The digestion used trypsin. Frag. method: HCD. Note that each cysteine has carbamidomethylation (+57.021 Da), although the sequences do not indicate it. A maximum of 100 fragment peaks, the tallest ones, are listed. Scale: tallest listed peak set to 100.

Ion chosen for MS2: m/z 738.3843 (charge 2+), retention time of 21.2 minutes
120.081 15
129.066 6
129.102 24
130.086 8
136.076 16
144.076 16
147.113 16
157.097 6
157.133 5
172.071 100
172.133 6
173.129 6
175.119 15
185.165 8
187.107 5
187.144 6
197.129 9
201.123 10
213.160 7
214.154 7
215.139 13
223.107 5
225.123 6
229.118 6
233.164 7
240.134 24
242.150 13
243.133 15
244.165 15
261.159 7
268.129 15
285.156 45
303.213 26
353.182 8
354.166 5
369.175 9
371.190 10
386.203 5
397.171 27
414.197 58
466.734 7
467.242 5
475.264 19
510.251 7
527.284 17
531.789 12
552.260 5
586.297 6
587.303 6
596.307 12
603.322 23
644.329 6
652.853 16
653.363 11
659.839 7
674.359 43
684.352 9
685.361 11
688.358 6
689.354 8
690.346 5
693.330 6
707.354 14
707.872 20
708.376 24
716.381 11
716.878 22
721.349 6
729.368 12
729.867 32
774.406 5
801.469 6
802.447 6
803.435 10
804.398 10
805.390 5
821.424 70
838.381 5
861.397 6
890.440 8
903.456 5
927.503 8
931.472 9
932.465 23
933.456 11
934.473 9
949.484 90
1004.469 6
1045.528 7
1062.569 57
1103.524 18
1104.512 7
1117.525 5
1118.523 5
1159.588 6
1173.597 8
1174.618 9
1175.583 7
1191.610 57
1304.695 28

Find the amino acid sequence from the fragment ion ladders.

Charge 2+ and m/z 738.3843 put the neutral mass of the precursor at 1474.754 Da.

y series, C-terminal residue first, counted from water plus a proton (19.018):
y1 147.113: +128.095 = K
y2 303.213: +156.100 = R
y4 475.264: +172.051 = tentatively D + G, order unknown
y5 603.322: +128.058 = Q
y6 674.359: +71.037 = A
y7 821.424: +147.065 = F
y8 949.484: +128.060 = Q
y9 1062.569: +113.085 = L/I
y10 1191.610: +129.041 = E
y11 1304.695: +113.085 = L/I
The gap from the last y ion to the whole peptide (MH+) is 171.07, which corresponds to tentatively G + N, order unknown

b ladder (N-terminus first), start = proton (1.007):
b 172.071: +171.064 = tentatively G + N, order unknown
b 285.156: +113.085 = L/I
b 414.197: +129.041 = E
b 527.284: +113.087 = L/I

These steps get as far as {171.064}LELQFAQ{172.051}RK, leaving the gaps open. L = Leu or Ile.

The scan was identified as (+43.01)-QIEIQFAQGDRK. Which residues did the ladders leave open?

The gap of 171.064 is (+43.01)-Q, calculated 171.064.
The gap of 172.051 is GD, calculated 172.048.
Total: 1474.753 Da calculated, 1474.754 Da from the precursor.

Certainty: firm
Assigned peaks:
172.07 → b1
949.48 → y8
821.42 → y7
414.20 → b3
1062.57 → y9
1191.61 → y10
285.16 → b2
674.36 → y6
729.87 → parent-NH3²⁺
1304.70 → y11
397.17 → b3-NH3
303.21 → y2
129.10 → y1-H2O
603.32 → y5
932.47 → y8-NH3
475.26 → y4
527.28 → b4
147.11 → y1
144.08 → a1
652.85 → y11²⁺
120.08 → imm(F)
268.13 → b2-NH3
243.13 → int. IE
215.14 → int. IE-CO
242.15 → int. IQ
596.31 → y10²⁺
531.79 → y9²⁺
371.19 → int. EIQ
804.40 → y7-NH3
931.47 → y8-H2O
1173.60 → y10-H2O
353.18 → int. EIQ-H2O
130.09 → y1-NH3
466.73 → y8-NH3²⁺
510.25 → b4-NH3
214.15 → int. IQ-CO
587.30 → y10-H2O²⁺
225.12 → int. IE-H2O
586.30 → y5-NH3
386.20 → a3